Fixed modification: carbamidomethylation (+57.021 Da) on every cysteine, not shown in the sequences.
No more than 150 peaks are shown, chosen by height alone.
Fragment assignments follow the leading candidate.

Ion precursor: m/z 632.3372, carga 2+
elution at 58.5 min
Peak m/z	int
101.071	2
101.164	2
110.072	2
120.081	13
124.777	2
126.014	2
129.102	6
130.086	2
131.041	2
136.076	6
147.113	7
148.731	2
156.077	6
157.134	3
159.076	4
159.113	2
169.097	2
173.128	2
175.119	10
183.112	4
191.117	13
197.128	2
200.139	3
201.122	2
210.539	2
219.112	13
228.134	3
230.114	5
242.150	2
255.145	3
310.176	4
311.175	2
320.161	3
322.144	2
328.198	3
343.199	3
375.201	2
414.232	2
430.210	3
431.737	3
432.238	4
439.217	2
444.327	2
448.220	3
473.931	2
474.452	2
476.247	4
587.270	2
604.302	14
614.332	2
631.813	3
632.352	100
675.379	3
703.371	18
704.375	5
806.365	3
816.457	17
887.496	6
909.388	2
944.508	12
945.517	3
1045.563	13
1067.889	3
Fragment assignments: y1 +R at 175.12, y3 +AE at 375.20, y4 +T at 476.25, y5 +Q at 604.30, y6 +V at 703.37, y7 +L at 816.46, y8 +A at 887.50, y9 +G at 944.51, y10 +T at 1045.56, b2 +AF at 219.11, b3 +T at 320.16, b5 +GA at 448.22, y5-NH3 at 587.27, b5-H2O at 430.21, a2 at 191.12, int TG at 159.08, int VQ-CO at 200.14, int VQ at 228.13, int QT at 230.11, int GAL at 242.15, int TGAL at 343.20, imm Q at 101.07, imm F at 120.08, y6 isotope at 704.38, y9 isotope at 945.52
Candidate sequences:
1. AFTGALVQTAER (99%)
Elemental formula: C55H90N16O18
Monoisotopic mass: 1262.6619 Da
Matched intensity: 46%
Stretches of unproven order: A1-F2, A10-E11

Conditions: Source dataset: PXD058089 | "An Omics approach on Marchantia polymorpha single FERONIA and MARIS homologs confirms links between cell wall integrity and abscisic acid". The sample originates from Marchantia polymorpha. Sample details: run type: fraction series; material: thallus with rhizoids; pooled conditions: Tak-1, Tak-2, Mpfer-1, Mpmri-1; extract: strong cation exchange fractionation; fraction: SCX fraction 5. The proteins underwent trypsin digestion. These are HCD spectra acquired on Q Exactive Plus.